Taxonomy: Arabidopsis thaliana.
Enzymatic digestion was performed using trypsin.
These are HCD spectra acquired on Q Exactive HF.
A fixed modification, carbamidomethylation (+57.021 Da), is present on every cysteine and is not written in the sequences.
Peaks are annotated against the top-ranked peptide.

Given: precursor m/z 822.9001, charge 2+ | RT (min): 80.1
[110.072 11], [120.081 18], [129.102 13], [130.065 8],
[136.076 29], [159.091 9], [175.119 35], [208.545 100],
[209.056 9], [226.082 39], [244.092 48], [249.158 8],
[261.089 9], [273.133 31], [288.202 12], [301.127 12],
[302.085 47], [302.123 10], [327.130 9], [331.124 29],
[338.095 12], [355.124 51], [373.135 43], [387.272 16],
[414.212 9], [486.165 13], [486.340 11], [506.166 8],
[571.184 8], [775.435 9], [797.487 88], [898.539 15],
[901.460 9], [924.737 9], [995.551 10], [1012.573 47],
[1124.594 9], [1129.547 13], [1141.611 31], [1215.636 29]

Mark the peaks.
175.119,y1
226.082,b2-H2O
244.092,b2
261.089,int. EM
288.202,y2
355.124,b3-H2O
373.135,b3
387.272,y3
486.165,b4-H2O
486.340,y4
797.487,y7
898.539,y8
995.551,y9-NH3
1012.573,y9
1124.594,y10-NH3
1141.611,y10

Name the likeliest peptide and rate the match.
ENEMENTPVDVVLR (near certain)

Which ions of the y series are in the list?
y1, y2, y3, y4, y7, y8, y9 and y10.

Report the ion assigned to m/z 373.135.
Ion: b3. m/z: 373.135. Corresponds to the first 3 residues (ENE), charge 1+.

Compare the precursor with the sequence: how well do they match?
Error +1.9 ppm vs. calculated m/z 822.8985.